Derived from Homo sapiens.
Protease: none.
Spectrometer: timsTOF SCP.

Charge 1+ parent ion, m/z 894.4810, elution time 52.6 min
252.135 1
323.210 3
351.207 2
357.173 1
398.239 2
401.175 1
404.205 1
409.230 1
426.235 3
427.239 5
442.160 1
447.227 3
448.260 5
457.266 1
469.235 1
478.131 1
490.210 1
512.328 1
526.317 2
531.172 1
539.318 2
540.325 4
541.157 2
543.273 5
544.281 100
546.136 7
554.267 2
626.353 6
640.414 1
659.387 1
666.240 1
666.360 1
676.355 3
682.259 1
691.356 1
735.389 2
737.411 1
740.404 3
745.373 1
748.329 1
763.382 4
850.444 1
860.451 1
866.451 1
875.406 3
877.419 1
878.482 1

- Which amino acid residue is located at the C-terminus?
  Leucine or isoleucine (L/I)

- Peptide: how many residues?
  Peptide length = 9 residues.

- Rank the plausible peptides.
  GPPVPPMSL (99%)

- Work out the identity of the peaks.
  252.135 (b3) | 323.210 (a4) | 351.207 (b4) | 447.227 (y4) | 448.260 (b5) | 544.281 (y5) | 676.355 (b7) | 735.389 (a8) | 740.404 (y7) | 745.373 (b8-H2O) | 763.382 (b8)

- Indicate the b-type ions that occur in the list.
  b3, b4, b5, b7 and b8.

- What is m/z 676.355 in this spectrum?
  The peak at m/z 676.355 belongs to b7, i.e. the first 7 residues (GPPVPPM), charge 1+.